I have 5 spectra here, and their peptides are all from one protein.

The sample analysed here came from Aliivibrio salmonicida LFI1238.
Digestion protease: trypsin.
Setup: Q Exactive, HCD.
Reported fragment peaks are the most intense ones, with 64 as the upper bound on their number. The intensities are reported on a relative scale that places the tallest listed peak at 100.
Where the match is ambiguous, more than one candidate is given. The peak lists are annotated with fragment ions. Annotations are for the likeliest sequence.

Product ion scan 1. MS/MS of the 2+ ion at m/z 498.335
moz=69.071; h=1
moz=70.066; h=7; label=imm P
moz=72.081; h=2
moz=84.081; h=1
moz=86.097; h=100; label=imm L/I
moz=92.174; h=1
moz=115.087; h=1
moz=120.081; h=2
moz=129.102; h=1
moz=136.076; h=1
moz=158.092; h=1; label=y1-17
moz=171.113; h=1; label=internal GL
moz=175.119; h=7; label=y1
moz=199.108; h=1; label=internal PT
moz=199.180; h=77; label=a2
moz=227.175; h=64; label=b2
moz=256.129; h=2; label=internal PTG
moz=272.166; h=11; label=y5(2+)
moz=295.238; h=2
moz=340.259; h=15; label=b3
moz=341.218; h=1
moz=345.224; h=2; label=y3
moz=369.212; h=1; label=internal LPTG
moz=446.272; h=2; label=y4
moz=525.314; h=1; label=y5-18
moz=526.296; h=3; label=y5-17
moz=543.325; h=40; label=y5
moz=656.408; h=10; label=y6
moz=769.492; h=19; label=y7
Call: LILLPTGLR (secure)

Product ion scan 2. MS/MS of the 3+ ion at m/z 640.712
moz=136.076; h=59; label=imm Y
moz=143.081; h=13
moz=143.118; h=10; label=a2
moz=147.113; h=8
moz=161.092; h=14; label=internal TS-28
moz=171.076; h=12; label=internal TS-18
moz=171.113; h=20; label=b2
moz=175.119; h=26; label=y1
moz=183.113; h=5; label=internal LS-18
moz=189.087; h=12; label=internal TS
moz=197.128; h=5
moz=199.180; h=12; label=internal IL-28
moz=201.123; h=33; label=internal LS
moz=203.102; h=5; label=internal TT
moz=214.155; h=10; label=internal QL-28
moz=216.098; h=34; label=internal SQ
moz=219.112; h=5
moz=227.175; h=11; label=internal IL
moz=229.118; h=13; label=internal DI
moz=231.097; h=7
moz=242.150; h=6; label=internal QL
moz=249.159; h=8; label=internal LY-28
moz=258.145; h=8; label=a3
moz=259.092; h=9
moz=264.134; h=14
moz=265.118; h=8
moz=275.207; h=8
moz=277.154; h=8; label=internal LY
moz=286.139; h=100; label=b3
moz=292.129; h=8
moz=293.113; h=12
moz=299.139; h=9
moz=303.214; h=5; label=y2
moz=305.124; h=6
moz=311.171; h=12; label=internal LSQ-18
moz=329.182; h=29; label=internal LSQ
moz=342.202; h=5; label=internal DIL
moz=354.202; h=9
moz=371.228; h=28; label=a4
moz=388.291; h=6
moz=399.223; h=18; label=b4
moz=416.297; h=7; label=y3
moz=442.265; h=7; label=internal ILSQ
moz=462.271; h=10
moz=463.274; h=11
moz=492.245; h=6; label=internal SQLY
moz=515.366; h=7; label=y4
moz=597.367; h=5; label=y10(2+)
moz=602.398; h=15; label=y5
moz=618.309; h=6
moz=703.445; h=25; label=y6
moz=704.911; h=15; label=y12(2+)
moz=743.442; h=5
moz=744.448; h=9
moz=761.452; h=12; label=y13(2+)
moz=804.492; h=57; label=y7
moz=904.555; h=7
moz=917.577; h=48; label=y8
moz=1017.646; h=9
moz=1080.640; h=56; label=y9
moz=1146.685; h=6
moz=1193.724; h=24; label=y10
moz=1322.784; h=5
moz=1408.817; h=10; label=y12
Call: LGDILSQLYLTTSVLKR (secure)

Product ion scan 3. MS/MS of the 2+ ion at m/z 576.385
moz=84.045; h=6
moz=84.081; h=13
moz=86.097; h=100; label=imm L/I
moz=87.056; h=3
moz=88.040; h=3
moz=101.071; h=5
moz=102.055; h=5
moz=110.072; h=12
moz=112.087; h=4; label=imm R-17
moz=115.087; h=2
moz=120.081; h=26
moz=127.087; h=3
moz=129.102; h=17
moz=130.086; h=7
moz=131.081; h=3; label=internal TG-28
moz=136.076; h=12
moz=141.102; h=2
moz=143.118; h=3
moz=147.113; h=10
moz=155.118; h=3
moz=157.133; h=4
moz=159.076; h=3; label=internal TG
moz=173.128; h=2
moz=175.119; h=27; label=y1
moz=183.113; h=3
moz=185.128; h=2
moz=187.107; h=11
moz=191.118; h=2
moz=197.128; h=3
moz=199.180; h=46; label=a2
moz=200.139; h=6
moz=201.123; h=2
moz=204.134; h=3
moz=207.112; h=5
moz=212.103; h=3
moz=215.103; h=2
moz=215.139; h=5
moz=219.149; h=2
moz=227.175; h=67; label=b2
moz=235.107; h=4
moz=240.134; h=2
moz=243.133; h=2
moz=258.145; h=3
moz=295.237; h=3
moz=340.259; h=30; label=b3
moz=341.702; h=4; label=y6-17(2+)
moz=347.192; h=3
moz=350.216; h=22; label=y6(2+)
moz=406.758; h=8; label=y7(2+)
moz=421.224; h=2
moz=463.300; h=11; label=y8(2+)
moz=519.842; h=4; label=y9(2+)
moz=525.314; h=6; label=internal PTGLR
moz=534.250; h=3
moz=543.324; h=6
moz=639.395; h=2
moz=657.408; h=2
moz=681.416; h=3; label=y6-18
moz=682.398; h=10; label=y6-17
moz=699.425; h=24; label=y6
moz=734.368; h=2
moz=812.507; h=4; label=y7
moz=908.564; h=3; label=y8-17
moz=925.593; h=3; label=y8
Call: LILLPTGLRR (secure)

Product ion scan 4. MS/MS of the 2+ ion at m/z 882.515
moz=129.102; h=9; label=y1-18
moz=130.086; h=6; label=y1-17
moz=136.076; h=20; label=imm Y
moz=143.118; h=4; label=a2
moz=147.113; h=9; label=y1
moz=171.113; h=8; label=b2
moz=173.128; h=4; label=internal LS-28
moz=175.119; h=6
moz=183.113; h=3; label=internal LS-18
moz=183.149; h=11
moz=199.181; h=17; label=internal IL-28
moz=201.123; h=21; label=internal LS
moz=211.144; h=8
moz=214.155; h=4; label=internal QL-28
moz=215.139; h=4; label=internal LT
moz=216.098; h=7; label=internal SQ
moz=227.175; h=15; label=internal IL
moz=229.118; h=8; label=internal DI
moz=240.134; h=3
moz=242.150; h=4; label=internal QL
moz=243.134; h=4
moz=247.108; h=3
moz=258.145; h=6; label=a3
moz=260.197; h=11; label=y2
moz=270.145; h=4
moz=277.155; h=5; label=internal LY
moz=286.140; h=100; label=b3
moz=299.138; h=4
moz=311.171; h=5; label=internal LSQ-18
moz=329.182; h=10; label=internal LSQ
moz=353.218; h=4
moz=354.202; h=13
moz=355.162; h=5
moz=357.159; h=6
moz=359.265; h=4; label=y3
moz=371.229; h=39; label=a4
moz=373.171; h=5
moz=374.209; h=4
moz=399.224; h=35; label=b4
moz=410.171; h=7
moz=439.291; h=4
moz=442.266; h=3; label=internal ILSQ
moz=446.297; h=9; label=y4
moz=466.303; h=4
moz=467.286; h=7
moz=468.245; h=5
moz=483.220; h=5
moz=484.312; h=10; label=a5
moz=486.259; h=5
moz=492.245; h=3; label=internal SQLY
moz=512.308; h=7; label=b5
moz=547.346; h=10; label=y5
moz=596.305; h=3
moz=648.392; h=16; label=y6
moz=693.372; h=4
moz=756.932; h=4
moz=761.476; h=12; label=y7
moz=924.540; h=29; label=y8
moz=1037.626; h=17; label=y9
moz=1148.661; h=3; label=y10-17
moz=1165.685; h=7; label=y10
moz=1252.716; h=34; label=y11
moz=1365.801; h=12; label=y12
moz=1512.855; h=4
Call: LGDILSQLYLTTSVLK (secure)

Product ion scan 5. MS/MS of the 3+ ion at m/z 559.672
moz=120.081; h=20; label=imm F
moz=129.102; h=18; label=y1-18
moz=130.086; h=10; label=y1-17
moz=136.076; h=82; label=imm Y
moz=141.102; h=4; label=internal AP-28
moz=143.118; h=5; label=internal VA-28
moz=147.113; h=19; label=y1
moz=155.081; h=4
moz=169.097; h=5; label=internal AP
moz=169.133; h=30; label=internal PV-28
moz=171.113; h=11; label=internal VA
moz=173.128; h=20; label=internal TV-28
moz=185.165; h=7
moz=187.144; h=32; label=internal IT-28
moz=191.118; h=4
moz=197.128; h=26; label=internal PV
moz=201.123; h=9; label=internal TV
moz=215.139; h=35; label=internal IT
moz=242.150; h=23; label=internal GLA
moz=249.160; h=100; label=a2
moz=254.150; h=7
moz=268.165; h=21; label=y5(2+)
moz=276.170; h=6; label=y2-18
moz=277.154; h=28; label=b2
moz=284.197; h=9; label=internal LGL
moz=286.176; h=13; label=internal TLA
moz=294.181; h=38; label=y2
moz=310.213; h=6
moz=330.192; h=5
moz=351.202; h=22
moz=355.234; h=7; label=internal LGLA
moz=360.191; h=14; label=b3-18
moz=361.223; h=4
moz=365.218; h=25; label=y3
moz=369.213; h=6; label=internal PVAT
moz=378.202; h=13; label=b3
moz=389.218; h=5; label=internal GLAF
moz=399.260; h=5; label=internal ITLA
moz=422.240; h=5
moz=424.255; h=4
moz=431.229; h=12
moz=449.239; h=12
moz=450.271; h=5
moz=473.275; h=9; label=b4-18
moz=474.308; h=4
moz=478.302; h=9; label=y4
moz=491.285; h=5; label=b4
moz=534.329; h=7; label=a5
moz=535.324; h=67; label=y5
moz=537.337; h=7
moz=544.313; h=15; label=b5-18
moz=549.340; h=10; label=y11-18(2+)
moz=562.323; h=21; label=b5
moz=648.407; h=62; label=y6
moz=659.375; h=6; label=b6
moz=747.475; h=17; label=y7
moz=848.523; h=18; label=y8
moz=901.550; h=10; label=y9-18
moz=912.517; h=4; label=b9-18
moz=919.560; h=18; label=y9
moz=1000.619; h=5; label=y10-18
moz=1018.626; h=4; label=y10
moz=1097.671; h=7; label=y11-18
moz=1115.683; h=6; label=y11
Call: YITLAPVATVLGLAFK (secure)

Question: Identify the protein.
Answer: Acyl-coenzyme A dehydrogenase (fadE, B6EJU8).

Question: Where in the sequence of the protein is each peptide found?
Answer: YITLAPVATVLGLAFK (278-293), LGDILSQLYLTTSVLK (614-629), LGDILSQLYLTTSVLKR (614-630), LILLPTGLR (677-685), LILLPTGLRR (677-686).

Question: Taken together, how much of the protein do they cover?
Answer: 5% (43 of 815 residues).